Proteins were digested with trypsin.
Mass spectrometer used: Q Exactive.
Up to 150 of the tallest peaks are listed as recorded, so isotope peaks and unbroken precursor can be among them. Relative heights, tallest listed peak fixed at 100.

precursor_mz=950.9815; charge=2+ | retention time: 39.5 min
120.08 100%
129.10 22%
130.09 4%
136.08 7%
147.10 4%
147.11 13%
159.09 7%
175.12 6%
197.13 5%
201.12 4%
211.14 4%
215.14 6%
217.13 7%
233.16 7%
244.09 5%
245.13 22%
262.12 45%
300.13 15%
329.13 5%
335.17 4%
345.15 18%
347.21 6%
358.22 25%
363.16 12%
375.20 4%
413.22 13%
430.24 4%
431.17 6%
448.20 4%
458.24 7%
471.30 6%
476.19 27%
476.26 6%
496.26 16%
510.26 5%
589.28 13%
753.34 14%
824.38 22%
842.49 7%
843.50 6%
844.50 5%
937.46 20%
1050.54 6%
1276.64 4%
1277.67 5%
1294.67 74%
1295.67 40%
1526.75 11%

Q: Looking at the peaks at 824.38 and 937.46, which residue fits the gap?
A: Gap: 113.08 | Match: leucine or isoleucine (L/I) | Residue mass: 113.08

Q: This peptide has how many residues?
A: Number of residues: 17.

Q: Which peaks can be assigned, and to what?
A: 147.11: y1 | 510.26: y4 | 753.34: y6 | 824.38: y7 | 937.46: y8 | 1050.54: y9 | 1294.67: y11 | 1526.75: y13 | 262.12: b3 | 375.20: b4 | 129.10: y1-H2O | 130.09: y1-NH3 | 1276.64: y11-H2O | 458.24: b5-H2O | 589.28: b6-H2O | 347.21: a4 | 197.13: int(IT-H2O) | 215.14: int(IT) | 217.13: int(PF-CO) | 244.09: int(NE) | 245.13: int(PF) | 471.30: int(PFII) | 120.08: imm(F) | 1295.67: y11 isotope

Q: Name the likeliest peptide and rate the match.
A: GGFITMPFIIANESFEK [near certain]

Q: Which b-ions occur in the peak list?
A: b3 and b4.

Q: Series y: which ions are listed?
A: y1, y4, y6, y7, y8, y9, y11 and y13.

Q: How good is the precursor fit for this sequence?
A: The computed m/z is 950.9793; the error is therefore +2.3 ppm.

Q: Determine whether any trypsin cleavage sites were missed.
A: Missed cleavages: none.